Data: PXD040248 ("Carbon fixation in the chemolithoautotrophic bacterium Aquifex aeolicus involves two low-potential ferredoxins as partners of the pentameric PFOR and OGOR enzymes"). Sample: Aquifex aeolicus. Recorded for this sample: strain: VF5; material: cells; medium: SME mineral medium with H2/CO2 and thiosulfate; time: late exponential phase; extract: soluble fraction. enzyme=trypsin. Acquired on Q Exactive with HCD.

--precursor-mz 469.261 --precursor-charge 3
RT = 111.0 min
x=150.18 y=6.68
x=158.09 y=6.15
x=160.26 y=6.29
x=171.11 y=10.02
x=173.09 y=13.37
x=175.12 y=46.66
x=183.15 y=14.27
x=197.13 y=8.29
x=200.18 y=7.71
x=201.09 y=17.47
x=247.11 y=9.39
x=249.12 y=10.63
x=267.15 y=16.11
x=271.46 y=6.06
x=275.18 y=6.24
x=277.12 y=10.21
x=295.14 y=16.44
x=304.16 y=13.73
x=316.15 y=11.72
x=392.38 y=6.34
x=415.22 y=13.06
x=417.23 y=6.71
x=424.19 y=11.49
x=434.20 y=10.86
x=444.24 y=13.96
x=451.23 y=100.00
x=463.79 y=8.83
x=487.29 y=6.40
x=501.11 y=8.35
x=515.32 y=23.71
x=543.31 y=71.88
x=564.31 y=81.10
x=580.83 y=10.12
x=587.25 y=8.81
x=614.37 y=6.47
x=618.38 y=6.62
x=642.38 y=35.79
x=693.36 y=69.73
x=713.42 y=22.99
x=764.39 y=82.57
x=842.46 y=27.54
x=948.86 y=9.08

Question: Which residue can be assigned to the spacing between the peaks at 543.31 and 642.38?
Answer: Observed 99.07, residue mass 99.07, matched to valine (V).

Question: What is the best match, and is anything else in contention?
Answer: KVSEVVAEIFER
Assignment confidence: secure

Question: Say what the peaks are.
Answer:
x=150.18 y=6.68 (?)
x=158.09 y=6.15 (y1-NH3)
x=160.26 y=6.29 (?)
x=171.11 y=10.02 (int. VA)
x=173.09 y=13.37 (int. AE-CO)
x=175.12 y=46.66 (y1)
x=183.15 y=14.27 (?)
x=197.13 y=8.29 (?)
x=200.18 y=7.71 (a2)
x=201.09 y=17.47 (int. AE)
x=247.11 y=9.39 (?)
x=249.12 y=10.63 (int. FE-CO)
x=267.15 y=16.11 (?)
x=271.46 y=6.06 (?)
x=275.18 y=6.24 (?)
x=277.12 y=10.21 (int. FE)
x=295.14 y=16.44 (?)
x=304.16 y=13.73 (y2)
x=316.15 y=11.72 (int. VSE)
x=392.38 y=6.34 (?)
x=415.22 y=13.06 (int. VSEV)
x=417.23 y=6.71 (?)
x=424.19 y=11.49 (?)
x=434.20 y=10.86 (y3-NH3)
x=444.24 y=13.96 (b4)
x=451.23 y=100.00 (y3)
x=463.79 y=8.83 (?)
x=487.29 y=6.40 (?)
x=501.11 y=8.35 (?)
x=515.32 y=23.71 (a5)
x=543.31 y=71.88 (b5)
x=564.31 y=81.10 (y4)
x=580.83 y=10.12 (?)
x=587.25 y=8.81 (?)
x=614.37 y=6.47 (?)
x=618.38 y=6.62 (?)
x=642.38 y=35.79 (b6)
x=693.36 y=69.73 (y5)
x=713.42 y=22.99 (b7)
x=764.39 y=82.57 (y6)
x=842.46 y=27.54 (b8)
x=948.86 y=9.08 (?)

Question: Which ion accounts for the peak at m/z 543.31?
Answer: The ion at m/z 543.31 is b5, corresponding to the first 5 residues (KVSEV), charge 1+.

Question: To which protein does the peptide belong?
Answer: Phosphoglucomutase/phosphomannomutase (pmu, O66791), residues 397 to 408.

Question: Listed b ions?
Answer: b4, b5, b6, b7 and b8.